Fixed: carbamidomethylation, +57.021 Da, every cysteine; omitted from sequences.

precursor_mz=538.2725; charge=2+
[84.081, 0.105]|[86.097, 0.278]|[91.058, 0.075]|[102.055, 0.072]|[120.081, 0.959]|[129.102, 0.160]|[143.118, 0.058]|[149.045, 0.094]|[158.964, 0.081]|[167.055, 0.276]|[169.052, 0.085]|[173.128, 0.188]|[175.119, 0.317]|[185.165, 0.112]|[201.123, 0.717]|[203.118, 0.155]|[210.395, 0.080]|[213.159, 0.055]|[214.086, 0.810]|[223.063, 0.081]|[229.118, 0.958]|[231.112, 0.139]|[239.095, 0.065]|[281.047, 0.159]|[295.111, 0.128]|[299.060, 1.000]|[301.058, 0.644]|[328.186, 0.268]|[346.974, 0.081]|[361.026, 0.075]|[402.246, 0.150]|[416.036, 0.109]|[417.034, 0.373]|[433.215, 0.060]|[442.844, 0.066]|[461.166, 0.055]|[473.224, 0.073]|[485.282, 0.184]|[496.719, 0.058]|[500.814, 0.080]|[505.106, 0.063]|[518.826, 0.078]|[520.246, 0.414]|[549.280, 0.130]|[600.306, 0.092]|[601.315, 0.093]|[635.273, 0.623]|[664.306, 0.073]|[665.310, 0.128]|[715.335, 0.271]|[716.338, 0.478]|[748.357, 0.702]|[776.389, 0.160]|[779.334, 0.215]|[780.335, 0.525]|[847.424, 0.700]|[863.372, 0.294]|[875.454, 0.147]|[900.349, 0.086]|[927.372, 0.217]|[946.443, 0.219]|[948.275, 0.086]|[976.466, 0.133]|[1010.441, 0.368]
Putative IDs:
* VEVLDSSGNR 0.99
PTMs: none | Mass error: -0.1 ppm | Matched intensity: 33% | Source protein: Putative Copper resistance D domain protein (NCAV_1576, A0A2K5ASY5) | Position in protein: 66-75 | Observed mass: 1074.530 Da | Residues whose order the peaks leave open: S7-N9
Peak annotations: 175.12: y1+; 433.22: y4+; 520.25: y5+; 635.27: y6+; 748.36: y7+; 847.42: y8+; 976.47: y9+; 229.12: b2+; 328.19: b3+; 201.12: a2+; 86.10: Imm-L/I; 102.06: Imm-E

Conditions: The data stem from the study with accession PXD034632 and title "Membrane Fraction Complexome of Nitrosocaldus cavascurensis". The sample was prepared from Candidatus Nitrosocaldus cavascurensis. Conditions of this sample: material: cell membrane fraction; medium: freshwater medium with 1 mM ammonium chloride and 1 mM pyruvate; setting: bioreactor batch culture at 68 °C, pH 7.0; extract: n-dodecyl-beta-D-maltoside solubilized membrane proteins, blue-native PAGE gel bands. Proteins were digested with trypsin. These spectra were measured on Q Exactive HF. Processing: isotope clusters collapsed and converted to charge 1; other peaks left as measured.